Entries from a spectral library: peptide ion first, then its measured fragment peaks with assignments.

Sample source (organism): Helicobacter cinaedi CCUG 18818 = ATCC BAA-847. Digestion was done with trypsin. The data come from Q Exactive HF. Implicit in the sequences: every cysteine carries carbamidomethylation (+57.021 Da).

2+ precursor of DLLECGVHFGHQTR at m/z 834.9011
- 1440.655 [60]
- 1329.581 [83]
- 1327.596 [329] y_11
- 1311.543 [42]
- 1310.575 [76] y_11-NH3
- 1309.587 [64] y_11-H2O
- 1198.556 [430] y_10
- 1181.499 [56]
- 1071.468 [48]
- 1043.483 [37]
- 1040.502 [48]
- 1038.524 [397] y_9
- 981.500 [117] y_8
- 924.426 [137] b_8
- 896.413 [53]
- 882.432 [999] y_7
- 866.396 [41]
- 865.406 [76] y_7-NH3
- 826.393 [137] parent-NH3^2
- 825.890 [64] parent-H2O^2
- 787.347 [49]
- 778.379 [36]
- 777.887 [102] y_13^2+i
- 777.387 [82] y_13^2
- 759.362 [37]
- 747.366 [61]
- 745.374 [678] y_6
- 728.349 [62] y_6-NH3
- 721.833 [60]
- 720.843 [184] y_12^2
- 688.303 [69] b_6
- 665.295 [53]
- 664.301 [135] y_11^2
- 655.296 [139] y_11-H2O^2
- 600.774 [36]
- 599.781 [280] y_10^2
- 598.306 [625] y_5
- 591.758 [50]
- 591.268 [88] y_10-NH3^2
- 542.281 [41]
- 541.284 [159] y_4
- 540.285 [42]
- 539.289 [56]
- 519.758 [60]
- 471.246 [114] b_4
- 441.720 [144] y_7^2
- 404.225 [156] y_3
- 403.159 [36]
- 358.157 [38]
- 347.097 [43]
- 342.202 [244] b_3
- 329.089 [36]
- 317.125 [45] int(CGV)
- 304.019 [38]
- 297.178 [42]
- 285.131 [49]
- 276.168 [122] y_2
- 243.134 [143] int(LE)
- 229.118 [693] b_2
- 218.057 [36] int(CG)
- 201.124 [575] a_2
- 175.119 [183] y_1
- 129.102 [43]
- 110.072 [91] immonium H
Estimated probability: 0.99

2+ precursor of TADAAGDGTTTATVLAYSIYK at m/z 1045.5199
- 1731.878 [91] y_17
- 1660.851 [443] y_16
- 1603.810 [215] y_15
- 1489.777 [89]
- 1488.807 [204] y_14
- 1431.764 [224] y_13
- 1399.662 [155] b_16-H2O
- 1330.714 [402] y_12
- 1252.591 [103]
- 1229.668 [258] y_11
- 1193.585 [96]
- 1128.634 [323] y_10
- 1057.601 [365] y_9
- 1036.507 [110] parent-H2O^2
- 1025.468 [106]
- 956.548 [188] y_8
- 896.428 [103]
- 857.476 [485] y_7
- 795.384 [96]
- 786.360 [123]
- 744.393 [477] y_6
- 729.338 [106]
- 673.356 [470] y_5
- 659.822 [101]
- 623.338 [111]
- 603.278 [154]
- 510.295 [366] y_4
- 469.204 [142] b_6-H2O
- 430.199 [173] b_5
- 423.260 [115] y_3
- 421.190 [120]
- 417.214 [92]
- 412.183 [289] b_5-H2O
- 398.167 [88]
- 385.172 [138]
- 381.215 [136]
- 359.157 [413] b_4
- 341.146 [360] b_4-H2O
- 331.163 [100] a_4
- 327.132 [133]
- 315.131 [108] int(DAAG)
- 314.133 [163]
- 310.176 [409] y_2
- 304.029 [283]
- 288.119 [999] b_3
- 274.123 [251]
- 270.108 [135] b_3-H2O
- 261.156 [103]
- 258.108 [240] int(ADA)
- 244.131 [116]
- 226.119 [98]
- 201.124 [95] int(TV)
- 199.108 [103]
- 187.071 [246] int(AD)
- 173.092 [352] b_2
- 159.077 [107] int(GT)
- 147.113 [210] y_1
- 145.097 [234] a_2
- 136.076 [203] immonium Y
- 131.118 [113]
- 130.086 [93] y_1-NH3
- 129.102 [368] y_1-H2O
- 120.081 [214]
- 110.072 [172]
Estimated probability: 0.99

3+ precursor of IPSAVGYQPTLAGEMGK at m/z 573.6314
- 996.487 [62]
- 903.463 [381] y_9
- 884.453 [340]
- 816.411 [325]
- 806.404 [189] y_8
- 760.430 [90]
- 750.458 [52]
- 737.384 [108]
- 705.367 [370] y_7
- 703.336 [105]
- 688.365 [135] b_7
- 666.347 [113]
- 660.373 [137] a_7
- 647.351 [114]
- 636.367 [52]
- 592.276 [401] y_6
- 575.281 [168] int(PSAVGY)
- 569.293 [69] int(PTLAGE)
- 551.288 [61]
- 547.286 [111]
- 526.303 [78]
- 525.308 [301] b_6
- 521.239 [364] y_5
- 503.279 [105]
- 468.282 [96] b_5
- 464.215 [67] y_4
- 458.203 [52]
- 440.287 [58] a_5
- 412.218 [115] int(PSAVG)
- 394.208 [52]
- 390.200 [70]
- 382.176 [114]
- 369.213 [62] b_4
- 355.198 [155] int(PSAV)
- 349.152 [59] int(GYQ)
- 335.175 [267] y_3
- 330.689 [56]
- 327.203 [108]
- 304.031 [58]
- 292.130 [64] int(YQ)
- 263.140 [117]
- 258.108 [85] int(AGE)
- 256.130 [140] int(PSA)
- 247.112 [95]
- 246.181 [73]
- 244.129 [70]
- 238.119 [109] int(PSA-H2O)
- 235.144 [502]
- 226.119 [66] int(QP)
- 221.094 [63] int(GY)
- 214.999 [72]
- 204.134 [216] y_2
- 199.108 [95] int(PT)
- 193.098 [93] int(GY-CO)
- 186.124 [61] y_2-H2O
- 183.150 [64] a_2
- 181.097 [169] int(PT-H2O)
- 171.112 [165] int(AV)
- 147.113 [161] y_1
- 136.076 [999] immonium Y
- 130.086 [104] y_1-NH3
- 129.102 [292] y_1-H2O
- 120.081 [294]
- 101.072 [191] immonium Q
Estimated probability: 0.99

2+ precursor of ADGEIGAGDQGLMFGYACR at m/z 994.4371
- 1994.078 [94]
- 1950.836 [86]
- 1615.702 [158]
- 1502.650 [999] y_14
- 1445.633 [242] y_13
- 1376.627 [85]
- 1375.958 [82]
- 1374.591 [526] y_12
- 1317.555 [121] y_11
- 1278.596 [89]
- 1203.532 [160]
- 1202.552 [403] y_10
- 1185.523 [186] y_10-NH3
- 1094.526 [90]
- 1074.490 [478] y_9
- 1017.457 [150] y_8
- 904.384 [459] y_7
- 773.337 [571] y_6
- 626.272 [444] y_5
- 569.254 [152] y_4
- 538.498 [76]
- 525.222 [84] b_6-H2O
- 458.226 [268]
- 441.199 [121]
- 415.182 [132] int(DGEI)
- 414.197 [91] int(DQGL)
- 406.188 [220] y_3
- 373.135 [281] b_4
- 355.123 [139] b_4-H2O
- 345.142 [222] a_4
- 335.148 [102] y_2
- 327.129 [120]
- 304.035 [155]
- 303.998 [132]
- 302.098 [309] int(DGE)
- 272.171 [138]
- 258.110 [70]
- 244.092 [76] b_3
- 215.172 [89]
- 187.073 [108] b_2
- 175.389 [58]
- 175.119 [142] y_1
- 173.635 [64]
- 161.928 [54]
- 156.077 [65]
- 155.368 [57]
- 147.495 [63]
- 141.067 [71]
- 137.315 [62]
- 137.058 [53]
- 131.118 [60]
- 130.088 [57]
- 129.102 [146]
- 111.145 [44]
- 110.071 [85]
- 107.751 [43]
- 102.874 [40]
Estimated probability: 0.99